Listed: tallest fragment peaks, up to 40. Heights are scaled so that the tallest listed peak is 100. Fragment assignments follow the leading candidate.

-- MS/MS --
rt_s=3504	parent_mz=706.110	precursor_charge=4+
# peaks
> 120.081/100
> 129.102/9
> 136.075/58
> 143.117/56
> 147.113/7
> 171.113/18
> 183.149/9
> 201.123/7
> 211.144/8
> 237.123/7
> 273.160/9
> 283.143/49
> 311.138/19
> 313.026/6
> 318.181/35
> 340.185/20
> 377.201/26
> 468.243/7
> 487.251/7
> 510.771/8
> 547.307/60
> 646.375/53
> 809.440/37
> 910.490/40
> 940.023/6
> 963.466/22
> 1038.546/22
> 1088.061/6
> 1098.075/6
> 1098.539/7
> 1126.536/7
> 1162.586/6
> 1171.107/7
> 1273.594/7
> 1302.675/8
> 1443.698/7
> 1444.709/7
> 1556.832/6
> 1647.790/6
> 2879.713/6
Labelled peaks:
  147.11 y1
  377.20 y3
  547.31 y5
  646.38 y6
  809.44 y7
  910.49 y8
  1038.55 y9
  171.11 b2
  318.18 b3
  1443.70 b12
  129.10 y1-H2O
  510.77 y9-H2O^2
  1556.83 y14-NH3
  1088.06 y19-H2O^2
  143.12 a2
  183.15 int. PL-CO
  211.14 int. PL
  283.14 int. FY-CO
  311.14 int. FY
  340.19 int. PLE
  468.24 int. PLEQ
  120.08 immonium F
  136.08 immonium Y
  1444.71 b12 13C
Hits:
1. GLFYFDNSFRPVPLEQTYVGITEK at M+1 - medium
2. GLFYFDN[Deamidated]SFRPVPLEQTYVGITEK - very low
Either deamidation, or the instrument picked a heavier isotope.
Protein: U5 small nuclear ribonucleoprotein 200 kDa helicase (SNRNP200, O75643); Organism: Homo sapiens; Measured neutral mass: 2820.411 Da (M+1 peak)

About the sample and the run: The sample was obtained from Homo sapiens. Enzymatic digestion was performed using trypsin. Fragmentation by HCD.